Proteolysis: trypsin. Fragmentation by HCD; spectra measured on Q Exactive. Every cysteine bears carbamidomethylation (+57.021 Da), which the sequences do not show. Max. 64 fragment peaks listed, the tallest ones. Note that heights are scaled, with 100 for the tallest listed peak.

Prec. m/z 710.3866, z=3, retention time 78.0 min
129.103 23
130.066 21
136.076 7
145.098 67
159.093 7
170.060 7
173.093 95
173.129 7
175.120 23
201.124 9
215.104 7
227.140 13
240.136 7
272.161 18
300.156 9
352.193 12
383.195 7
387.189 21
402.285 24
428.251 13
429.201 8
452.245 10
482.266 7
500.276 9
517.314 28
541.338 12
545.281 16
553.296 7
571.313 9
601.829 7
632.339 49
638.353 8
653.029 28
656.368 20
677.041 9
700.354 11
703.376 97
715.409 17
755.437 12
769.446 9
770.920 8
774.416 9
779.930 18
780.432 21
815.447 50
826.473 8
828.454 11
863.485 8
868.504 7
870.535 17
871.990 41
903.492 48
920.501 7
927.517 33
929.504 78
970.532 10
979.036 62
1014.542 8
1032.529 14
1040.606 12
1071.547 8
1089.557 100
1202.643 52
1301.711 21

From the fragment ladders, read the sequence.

Since the precursor at m/z 710.3866 has charge 3+, its neutral mass is 2128.138 Da.

y series, reading in from the C-terminus, initial value water plus a proton (19.018):
y1 175.120: +156.102 = R
y3 402.285: +227.165 = a gap that fits K + V (order open)
y4 517.314: +115.029 = D
y5 632.339: +115.025 = D
y6 703.376: +71.037 = A
y8 903.492: +200.116 = a gap that fits L/I + S, or T + V (order open)
y9 1032.529: +129.037 = E
y10 1089.557: +57.028 = G
y11 1202.643: +113.086 = L/I
y12 1301.711: +99.068 = V
From: last y ion; to: whole peptide (MH+); difference: 827.43 = an unresolved gap

In the b series, reading runs from the N-terminus and begins at a proton (1.007):
b2 173.093: +172.086 = a gap that fits A + T (order open)
b3 272.161: +99.068 = V
b4 387.189: +115.028 = D
b5 500.276: +113.087 = L/I
b6 571.313: +71.037 = A
b7 700.354: +129.041 = E
b8 828.454: +128.100 = K
b9 927.517: +99.063 = V
b10 1040.606: +113.089 = L/I

Reading, N- to C-terminus: [172.086 Da]VDLAEKVLGE[200.116 Da]ADD[227.165 Da]R (unresolved stretches are given as masses). L = Leu or Ile.

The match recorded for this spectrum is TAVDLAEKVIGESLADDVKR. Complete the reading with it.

The gap of 172.086 is TA, calculated 172.085.
The gap of 200.116 is SL, calculated 200.116.
The gap of 227.165 is VK, calculated 227.163.
Whole peptide: calculated 2128.138 Da, measured 2128.138.

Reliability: 99%
Matched peaks: 175.12 is y1; 402.29 is y3; 517.31 is y4; 632.34 is y5; 703.38 is y6; 352.19 is y6²⁺; 903.49 is y8; 452.25 is y8²⁺; 1032.53 is y9; 1089.56 is y10; 545.28 is y10²⁺; 1202.64 is y11; 601.83 is y11²⁺; 1301.71 is y12; 715.41 is y13²⁺; 779.93 is y14²⁺; 815.45 is y15²⁺; 871.99 is y16²⁺; 929.50 is y17²⁺; 979.04 is y18²⁺; 653.03 is y18³⁺; 173.09 is b2; 272.16 is b3; 387.19 is b4; 500.28 is b5; 571.31 is b6; 700.35 is b7; 828.45 is b8; 927.52 is b9; 1040.61 is b10; 1071.55 is y10-H2O; 770.92 is y14-H2O²⁺; 863.49 is y16-NH3²⁺; 920.50 is y17-H2O²⁺; 970.53 is y18-NH3²⁺; 482.27 is b5-H2O; 553.30 is b6-H2O; 145.10 is a2; 173.13 is int SL-CO; 201.12 is int SL; 215.10 is int VD; 300.16 is int DLA; 428.25 is int AEKV; 429.20 is int DLAE; 780.43 is y14²⁺ M+1